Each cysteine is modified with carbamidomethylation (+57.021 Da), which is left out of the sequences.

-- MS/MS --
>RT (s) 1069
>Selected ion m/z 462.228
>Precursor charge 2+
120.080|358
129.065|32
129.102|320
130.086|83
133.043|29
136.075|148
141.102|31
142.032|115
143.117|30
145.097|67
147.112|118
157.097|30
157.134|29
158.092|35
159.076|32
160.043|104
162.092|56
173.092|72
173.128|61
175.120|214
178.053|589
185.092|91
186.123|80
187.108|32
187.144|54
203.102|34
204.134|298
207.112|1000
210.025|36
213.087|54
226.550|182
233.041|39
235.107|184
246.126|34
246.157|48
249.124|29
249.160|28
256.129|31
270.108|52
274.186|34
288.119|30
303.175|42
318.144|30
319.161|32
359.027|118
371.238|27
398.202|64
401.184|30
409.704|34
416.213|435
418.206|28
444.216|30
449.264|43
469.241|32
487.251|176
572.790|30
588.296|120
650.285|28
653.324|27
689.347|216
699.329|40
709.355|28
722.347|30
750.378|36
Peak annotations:
207.112 → a2
416.213 → y4
120.080 → immonium F
129.102 → y1-H2O
204.134 → y2
689.347 → y7
235.107 → b2
487.251 → y5
588.296 → y6
147.112 → y1
185.092 → internal PD-CO
130.086 → y1-NH3
186.123 → y2-H2O
173.092 → internal TA
145.097 → internal TA-CO
398.202 → y4-H2O
213.087 → internal PD
270.108 → internal PDG
409.704 → y8-H2O 2+
203.102 → internal TT
469.241 → y5-H2O
187.108 → y2-NH3
319.161 → y3
318.144 → b3-H2O
249.124 → internal FT
Candidate: SFTTAPDGK (firm, 99%)
Modifications: none | Chemical formula: C40H62N10O15 | Backbone bonds with an ion: 7 of 8 | Order not shown by the fragments: S1-F2

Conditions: Experimental condition: material: tomb wall material. The protease used was trypsin. The instrument was Orbitrap Exploris 480.